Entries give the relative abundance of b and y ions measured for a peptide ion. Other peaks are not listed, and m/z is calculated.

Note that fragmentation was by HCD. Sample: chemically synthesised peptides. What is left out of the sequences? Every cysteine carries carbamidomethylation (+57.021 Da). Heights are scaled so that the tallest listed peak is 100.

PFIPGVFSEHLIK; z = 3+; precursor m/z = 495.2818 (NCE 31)
147.113(27%) [y1]
245.128(100%) [b2]
255.674(3%) [y4++]
260.197(11%) [y2]
358.213(39%) [b3]
363.711(5%) [y6++]
373.281(7%) [y3]
437.245(21%) [y7++]
486.779(6%) [y8++]
510.340(12%) [y4]
512.287(31%) [b5]
515.290(3%) [y9++]
556.282(6%) [b10++]
563.816(96%) [y10++]
611.355(27%) [b6]
620.358(13%) [y11++]
639.382(12%) [y5]
726.414(46%) [y6]
873.483(35%) [y7]
972.551(5%) [y8]
1029.573(12%) [y9]
1126.625(10%) [y10]

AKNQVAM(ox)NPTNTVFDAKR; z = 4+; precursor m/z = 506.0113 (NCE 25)
175.119(12%) [y1]
187.629(6%) [y3++]
200.139(9%) [b2]
271.158(5%) [b5++]
306.677(6%) [b6++]
314.182(2%) [b3]
318.677(7%) [y5++]
368.211(3%) [y6++]
374.251(5%) [y3]
380.195(8%) [b7++]
383.540(34%) [y10+++]
418.735(3%) [y7++]
421.554(3%) [y11+++]
437.216(5%) [b8++]
442.241(11%) [b4]
470.566(11%) [y12+++]
475.756(13%) [y8++]
489.278(13%) [y4]
494.245(19%) [y13+++]
526.280(15%) [y9++]
527.268(7%) [y14+++]
541.309(16%) [b5]
574.807(100%) [y10++]
593.288(2%) [b11++]
612.346(23%) [b6]
631.828(41%) [y11++]
636.346(30%) [y5]
643.812(3%) [b12++]
705.346(14%) [y12++]
735.415(5%) [y6]
740.864(8%) [y13++]
759.382(7%) [b7]
836.462(3%) [y7]
873.425(7%) [b8]
950.505(2%) [y8]
1051.553(2%) [y9]

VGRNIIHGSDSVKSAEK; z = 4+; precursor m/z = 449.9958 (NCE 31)
147.113(71%) [y1]
157.097(3%) [b2]
214.124(2%) [b4++]
270.666(8%) [b5++]
276.155(15%) [y2]
281.663(18%) [y5++]
327.208(4%) [b6++]
331.198(3%) [y6++]
347.193(14%) [y3]
374.714(34%) [y7++]
382.191(43%) [y11+++]
395.738(32%) [b7++]
419.886(5%) [y12+++]
424.248(16%) [b8++]
427.241(18%) [b4]
434.225(93%) [y4]
467.764(13%) [b9++]
475.743(7%) [y9++]
484.264(6%) [b14+++]
504.254(50%) [y10++]
507.943(12%) [b15+++]
525.278(98%) [b10++]
540.325(74%) [b5]
550.957(15%) [b16+++]
562.320(49%) [y5]
566.636(15%) [y16+++]
568.794(96%) [b11++]
572.783(100%) [y11++]
629.325(4%) [y12++]
653.409(62%) [b6]
661.388(4%) [y6]
748.420(7%) [y7]
790.468(11%) [b7]
863.447(4%) [y8]
950.479(3%) [y9]
1007.500(6%) [y10]

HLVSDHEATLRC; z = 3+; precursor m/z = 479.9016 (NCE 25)
179.048(6%) [y1]
251.150(44%) [b2]
275.144(2%) [y4++]
310.663(1%) [y5++]
335.150(7%) [y2]
345.172(79%) [b6++]
350.219(5%) [b3]
375.184(2%) [y6++]
409.693(100%) [b7++]
437.251(1%) [b4]
443.714(31%) [y7++]
445.212(35%) [b8++]
448.234(12%) [y3]
495.736(8%) [b9++]
501.227(4%) [y8++]
544.743(14%) [y9++]
549.281(36%) [y4]
552.278(33%) [b5]
594.277(67%) [y10++]
620.318(68%) [y5]
630.328(3%) [b11++]
650.819(41%) [y11++]
689.337(5%) [b6]
749.361(31%) [y6]
886.420(1%) [y7]
1088.479(1%) [y9]

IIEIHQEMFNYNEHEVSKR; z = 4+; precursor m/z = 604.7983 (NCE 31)
175.119(42%) [y1]
227.175(41%) [b2]
378.212(25%) [y6++]
390.246(7%) [y3]
442.733(12%) [y7++]
489.314(25%) [y4]
499.754(8%) [y8++]
581.286(28%) [y9++]
618.357(32%) [y5]
638.307(27%) [y10++]
649.964(100%) [y15+++]
687.658(28%) [y16+++]
711.842(28%) [y11++]
730.673(64%) [y17+++]
755.416(29%) [y6]
768.367(90%) [y18+++]
777.362(34%) [y12++]
841.883(38%) [y13++]
884.458(18%) [y7]
905.912(44%) [y14++]
974.442(23%) [y15++]
998.501(17%) [y8]

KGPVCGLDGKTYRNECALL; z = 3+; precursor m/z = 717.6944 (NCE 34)
132.102(77%) [y1]
186.124(36%) [b2]
245.186(65%) [y2]
283.176(4%) [b3]
382.245(29%) [b4]
476.254(2%) [y4]
542.276(16%) [b5]
557.290(11%) [b11++]
599.297(24%) [b6]
638.821(2%) [b12++]
712.381(24%) [b7]
716.872(10%) [b13++]
773.893(8%) [b14++]
827.408(76%) [b8]
838.415(30%) [b15++]
875.440(7%) [y7]
884.429(18%) [b9]
885.419(11%) [y15++]
918.430(48%) [b16++]
953.949(100%) [b17++]
1010.491(27%) [b18++]
1011.990(9%) [y18++]
1012.524(11%) [b10]
1038.504(13%) [y8]
1139.551(17%) [y9]

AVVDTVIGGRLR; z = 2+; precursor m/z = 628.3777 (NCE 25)
171.113(8%) [b2]
175.119(30%) [y1]
436.277(100%) [y8++]
486.256(13%) [b5]
543.325(14%) [y10++]
558.347(10%) [y5]
671.431(12%) [y6]
812.451(17%) [b9]
1081.636(12%) [b11]

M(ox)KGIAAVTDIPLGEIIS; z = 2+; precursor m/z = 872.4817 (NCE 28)
219.134(17%) [y2]
276.138(5%) [b2]
332.218(4%) [y3]
333.159(2%) [b3]
446.243(9%) [b4]
452.234(5%) [b9++]
461.261(1%) [y4]
508.776(5%) [b10++]
517.280(12%) [b5]
518.282(3%) [y5]
557.302(8%) [b11++]
588.317(12%) [b6]
613.844(4%) [b12++]
631.366(1%) [y6]
642.355(12%) [b13++]
687.386(32%) [b7]
706.876(100%) [b14++]
728.419(60%) [y7]
763.418(41%) [b15++]
788.433(6%) [b8]
819.960(5%) [b16++]
841.503(5%) [y8]
903.460(17%) [b9]
1016.544(92%) [b10]
1057.578(3%) [y10]
1226.681(11%) [b12]
1227.683(5%) [y12]
1283.703(3%) [b13]
1412.745(23%) [b14]
1525.829(8%) [b15]

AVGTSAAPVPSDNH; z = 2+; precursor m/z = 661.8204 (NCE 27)
171.113(11%) [b2]
228.134(5%) [b3]
270.120(4%) [y2]
329.182(6%) [b4]
487.251(7%) [b6]
558.288(16%) [b7]
569.231(66%) [y5]
576.768(3%) [y12++]
754.409(7%) [b9]
765.353(100%) [y7]
836.390(32%) [y8]
907.427(14%) [y9]
994.459(19%) [y10]
1152.528(14%) [y12]

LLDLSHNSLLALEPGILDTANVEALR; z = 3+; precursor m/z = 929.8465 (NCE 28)
175.119(4%) [y1]
227.175(2%) [b2]
288.203(2%) [y2]
340.192(1%) [b6++]
351.201(4%) [y6++]
359.240(6%) [y3]
397.214(1%) [b7++]
440.730(1%) [b8++]
488.283(9%) [y4]
497.272(6%) [b9++]
551.299(1%) [y10++]
553.814(11%) [b10++]
587.351(3%) [y5]
589.332(25%) [b11++]
607.841(1%) [y11++]
636.351(1%) [y12++]
645.874(9%) [b12++]
679.377(1%) [b6]
684.878(100%) [y13++]
701.394(11%) [y6]
710.396(6%) [b13++]
749.399(4%) [y14++]
772.431(9%) [y7]
793.420(2%) [b7]
843.975(1%) [b16++]
873.479(14%) [y8]
880.452(4%) [b8]
900.517(1%) [b17++]
988.506(28%) [y9]
993.536(12%) [b9]
1008.554(1%) [b19++]
1101.590(29%) [y10]
1106.620(16%) [b10]
1150.628(1%) [b22++]
1177.658(24%) [b11]
1214.674(3%) [y11]
1271.695(6%) [y12]
1290.742(12%) [b12]
1368.748(48%) [y13]
1419.784(38%) [b13]
1497.791(3%) [y14]
1573.858(1%) [b15]
1610.875(1%) [y15]

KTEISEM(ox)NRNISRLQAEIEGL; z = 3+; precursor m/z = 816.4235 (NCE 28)
132.102(56%) [y1]
189.123(87%) [y2]
230.150(25%) [b2]
318.166(13%) [y3]
359.193(9%) [b3]
472.277(10%) [b4]
880.460(15%) [y15++]
944.981(21%) [y16++]
988.497(58%) [y17++]
1009.010(43%) [b17++]
1045.039(33%) [y18++]
1065.552(32%) [b18++]
1109.560(76%) [y19++]
1130.073(45%) [b19++]
1158.584(15%) [b20++]
1160.084(100%) [y20++]

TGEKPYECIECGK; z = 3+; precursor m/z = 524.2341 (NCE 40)
147.113(31%) [y1]
159.076(41%) [b2]
204.134(53%) [y2]
288.119(8%) [b3]
364.165(100%) [y3]
416.214(6%) [b4]
493.208(63%) [y4]
513.267(7%) [b5]
578.244(10%) [y9++]
606.292(34%) [y5]
642.292(6%) [y10++]
676.330(13%) [b6]
735.324(4%) [y12++]
766.322(27%) [y6]
805.373(10%) [b7]
895.365(15%) [y7]
965.403(5%) [b8]
1058.428(11%) [y8]
1155.481(27%) [y9]

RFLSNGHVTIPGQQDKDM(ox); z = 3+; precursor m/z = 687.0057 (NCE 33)
166.053(22%) [y1]
281.080(7%) [y2]
406.712(100%) [b7++]
409.175(9%) [y3]
456.246(34%) [b8++]
467.700(20%) [y8++]
504.293(2%) [b4]
506.770(48%) [b9++]
524.202(8%) [y4]
563.312(9%) [b10++]
618.336(5%) [b5]
652.261(4%) [y5]
675.357(50%) [b6]
768.408(2%) [b14++]
812.416(23%) [b7]
837.341(9%) [y7]
911.485(2%) [b8]
934.393(51%) [y8]
1012.532(4%) [b9]
1047.478(4%) [y9]
1125.616(8%) [b10]
1148.525(5%) [y10]